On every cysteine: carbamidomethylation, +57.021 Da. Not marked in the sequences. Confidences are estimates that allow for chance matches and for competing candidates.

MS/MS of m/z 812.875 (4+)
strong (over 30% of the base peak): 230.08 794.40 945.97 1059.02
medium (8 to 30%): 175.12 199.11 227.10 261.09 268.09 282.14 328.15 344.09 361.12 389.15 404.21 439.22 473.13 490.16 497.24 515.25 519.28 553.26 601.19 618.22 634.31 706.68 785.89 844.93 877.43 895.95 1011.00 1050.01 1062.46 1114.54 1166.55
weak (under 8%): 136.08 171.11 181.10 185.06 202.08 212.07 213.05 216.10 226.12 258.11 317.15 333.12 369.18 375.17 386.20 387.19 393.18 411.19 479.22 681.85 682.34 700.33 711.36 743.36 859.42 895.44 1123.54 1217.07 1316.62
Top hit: DNMEQPTTSQPETTTPQGLLSDKDDMGRR
Assignment confidence: 0.99
Mods: none
Theoretical neutral mass: 3247.4721 Da
Matched intensity: 81%
Cleavages seen: 16 of 28
Species: Homo sapiens
Measured neutral mass: 3247.471 Da
Annotated peaks: int(GL) (171.11), y1 (175.12), int(PT-18) (181.10), int(PT) (199.11), a2 (202.08), b2-18 (212.07), b2-17 (213.05), int(SQ) (216.10), int(QP) (226.12), int(PE) (227.10), b2 (230.08), int(EQ) (258.11), int(ME) (261.09), int(TSQ) (317.15), int(PET) (328.15), a3 (333.12), b3-17 (344.09), b3 (361.12), y6^2 (375.17), int(PTTS) (387.19), int(MEQ) (389.15), y7^2 (439.22), b4-17 (473.13), b4 (490.16), int(PTTSQ) (515.25), y4 (519.28), b5-17 (601.19), b5 (618.22), y5 (634.31), y12^2 (681.85), y12^2 M+1 (682.34), y14-17^2 (785.89), y14^2 (794.40), y15^2 (844.93), y7-18 (859.42), y7 (877.43), y16^2 (895.44), y16^2 M+1 (895.95), y17^2 (945.97), y19-18^2 (1050.01), y19^2 (1059.02), y9-17 (1062.46), y20-17^2 (1114.54), y21^2 (1166.55)

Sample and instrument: The biological source of the sample is Homo sapiens. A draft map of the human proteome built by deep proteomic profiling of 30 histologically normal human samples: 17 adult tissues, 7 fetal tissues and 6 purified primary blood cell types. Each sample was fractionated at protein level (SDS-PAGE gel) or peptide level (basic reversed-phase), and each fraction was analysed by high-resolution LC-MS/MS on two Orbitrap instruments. Conditions of this sample: clinical group: histologically normal; time: adult; material: testis; extract: basic reversed-phase peptide fractionation; method: basic reversed-phase fractionation, LTQ Orbitrap Elite; fraction: 23. The proteins had been digested by trypsin. Ion dissociation was performed by HCD.